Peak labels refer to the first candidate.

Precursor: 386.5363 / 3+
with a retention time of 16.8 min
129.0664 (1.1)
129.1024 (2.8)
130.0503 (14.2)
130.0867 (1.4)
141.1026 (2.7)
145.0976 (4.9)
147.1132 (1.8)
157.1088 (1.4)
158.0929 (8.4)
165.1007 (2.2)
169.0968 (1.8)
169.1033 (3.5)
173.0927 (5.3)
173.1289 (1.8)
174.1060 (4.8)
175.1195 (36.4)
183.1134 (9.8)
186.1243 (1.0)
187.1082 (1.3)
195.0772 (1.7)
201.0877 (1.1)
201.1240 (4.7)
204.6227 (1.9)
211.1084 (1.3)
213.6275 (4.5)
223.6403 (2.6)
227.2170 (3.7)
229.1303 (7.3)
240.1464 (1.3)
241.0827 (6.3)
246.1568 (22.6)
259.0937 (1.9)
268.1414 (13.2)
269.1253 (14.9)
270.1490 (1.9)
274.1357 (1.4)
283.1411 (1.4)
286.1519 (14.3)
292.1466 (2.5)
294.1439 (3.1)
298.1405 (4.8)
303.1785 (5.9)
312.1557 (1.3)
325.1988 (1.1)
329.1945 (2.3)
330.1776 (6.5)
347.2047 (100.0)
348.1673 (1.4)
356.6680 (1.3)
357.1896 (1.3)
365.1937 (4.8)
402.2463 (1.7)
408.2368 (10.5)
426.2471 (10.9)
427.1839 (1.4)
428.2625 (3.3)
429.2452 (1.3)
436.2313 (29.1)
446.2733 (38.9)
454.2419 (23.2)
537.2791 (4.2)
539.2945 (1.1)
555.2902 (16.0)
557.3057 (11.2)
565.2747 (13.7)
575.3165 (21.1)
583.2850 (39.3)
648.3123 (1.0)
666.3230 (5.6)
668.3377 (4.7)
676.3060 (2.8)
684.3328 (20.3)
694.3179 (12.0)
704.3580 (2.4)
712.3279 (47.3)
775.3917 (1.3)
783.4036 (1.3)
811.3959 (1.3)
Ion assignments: 175.1195 y1, 246.1568 y2, 347.2047 y3, 174.1060 y3^2, 446.2733 y4, 223.6403 y4^2, 575.3165 y5, 704.3580 y6, 775.3917 y7, 286.1519 b2, 454.2419 b4, 583.2850 b5, 292.1466 b5^2, 712.3279 b6, 356.6680 b6^2, 811.3959 b7, 157.1088 y1-H2O, 158.0929 y1-NH3, 229.1303 y2-NH3, 329.1945 y3-H2O, 330.1776 y3-NH3, 165.1007 y3-H2O^2, 428.2625 y4-H2O, 429.2452 y4-NH3, 557.3057 y5-H2O, 268.1414 b2-H2O, 269.1253 b2-NH3, 365.1937 b3-H2O, 436.2313 b4-H2O, 565.2747 b5-H2O, 283.1411 b5-H2O^2, 694.3179 b6-H2O, 426.2471 a4, 555.2902 a5, 684.3328 a6, 783.4036 a7, 141.1026 internal-PA-CO, 145.0976 internal-TA-CO, 169.0968 internal-PA, 173.0927 internal-TA, 173.1289 internal-VT-CO, 183.1134 internal-VT-H2O, 201.0877 internal-AE, 201.1240 internal-VT, 241.0827 internal-EE-H2O, 259.0937 internal-EE, 298.1405 internal-PAE, 325.1988 internal-RPA, 427.1839 internal-PAEE
Candidate sequences:
* ERPAEEVTAR: 99%
PTMs: none | Molecular formula: C47H80N16O18 | Calculated mass: 1156.5836 Da | Mass error: +2.9 ppm | Share of listed intensity explained: 87% | Cleavages seen: 8 of 9 | Protein: MICOS complex subunit MIC60 (immt, Q6PFS4) | Species: Danio rerio | Order taken from the database: E1-R2

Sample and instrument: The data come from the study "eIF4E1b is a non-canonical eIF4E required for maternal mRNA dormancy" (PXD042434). Material from Danio rerio was analysed. The protein sample was treated with trypsin for digestion. Which fragmentation method? HCD.